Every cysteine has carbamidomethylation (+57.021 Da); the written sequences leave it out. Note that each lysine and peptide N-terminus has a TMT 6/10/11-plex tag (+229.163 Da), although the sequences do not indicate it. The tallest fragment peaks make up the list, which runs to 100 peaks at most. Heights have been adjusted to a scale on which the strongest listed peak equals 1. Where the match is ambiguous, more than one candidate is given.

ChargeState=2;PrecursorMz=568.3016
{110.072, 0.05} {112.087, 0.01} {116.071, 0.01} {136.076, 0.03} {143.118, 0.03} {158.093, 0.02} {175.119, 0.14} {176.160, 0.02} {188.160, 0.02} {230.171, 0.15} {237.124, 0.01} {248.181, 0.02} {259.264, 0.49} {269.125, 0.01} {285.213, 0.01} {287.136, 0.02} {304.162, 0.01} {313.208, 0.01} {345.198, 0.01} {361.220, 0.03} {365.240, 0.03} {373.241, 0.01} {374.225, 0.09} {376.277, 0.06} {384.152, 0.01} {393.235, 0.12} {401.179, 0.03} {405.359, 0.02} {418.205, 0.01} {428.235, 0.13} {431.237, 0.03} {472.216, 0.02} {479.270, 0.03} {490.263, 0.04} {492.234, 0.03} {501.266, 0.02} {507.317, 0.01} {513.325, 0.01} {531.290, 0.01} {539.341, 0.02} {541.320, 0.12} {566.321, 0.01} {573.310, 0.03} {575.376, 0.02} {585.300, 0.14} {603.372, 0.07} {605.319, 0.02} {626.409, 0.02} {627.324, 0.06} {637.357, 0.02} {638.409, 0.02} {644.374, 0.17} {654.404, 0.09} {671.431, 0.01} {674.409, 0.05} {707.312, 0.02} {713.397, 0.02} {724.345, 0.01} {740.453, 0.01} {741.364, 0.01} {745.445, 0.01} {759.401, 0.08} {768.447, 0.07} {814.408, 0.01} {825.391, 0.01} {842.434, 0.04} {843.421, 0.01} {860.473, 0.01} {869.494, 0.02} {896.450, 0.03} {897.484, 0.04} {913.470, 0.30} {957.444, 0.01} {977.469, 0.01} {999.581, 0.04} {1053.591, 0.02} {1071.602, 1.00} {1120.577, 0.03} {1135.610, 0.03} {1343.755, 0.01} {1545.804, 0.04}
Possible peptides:
1. M[Oxidation]DLLNER (90%)
Modified residues: oxidation on M1
Elemental formula: C44[13C]4H83N12[15N]O16S
Precursor mass error: -1.7 ppm
Explained intensity: 25%
Cleavages seen: 6 of 6
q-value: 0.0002
Species: Bacillus subtilis
Observed mass: 1134.589 Da
Marked peaks: {"644.374": "y5", "230.171": "cleaved tag", "175.119": "y1", "428.235": "b2-CH4SO", "541.320": "b3-CH4SO", "654.404": "b4-CH4SO", "759.401": "y6", "768.447": "b5-CH4SO", "897.484": "b6-CH4SO", "401.179": "y3-NH3", "492.234": "b2", "158.093": "y1-NH3", "605.319": "b3", "287.136": "y2-NH3", "112.087": "imm. R-NH3", "531.290": "y4", "304.162": "y2", "418.205": "y3"}

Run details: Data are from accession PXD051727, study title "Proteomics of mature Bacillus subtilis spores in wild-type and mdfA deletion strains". Origin (species): Bacillus subtilis PY79. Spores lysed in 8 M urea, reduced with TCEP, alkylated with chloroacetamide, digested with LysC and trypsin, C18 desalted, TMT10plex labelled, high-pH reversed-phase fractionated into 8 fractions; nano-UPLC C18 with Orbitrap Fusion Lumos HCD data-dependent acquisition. Recorded for this sample: strain: PY79; material: mature spores; extract: high pH reversed-phase peptide fraction; fraction: 2. Cleaved with trypsin.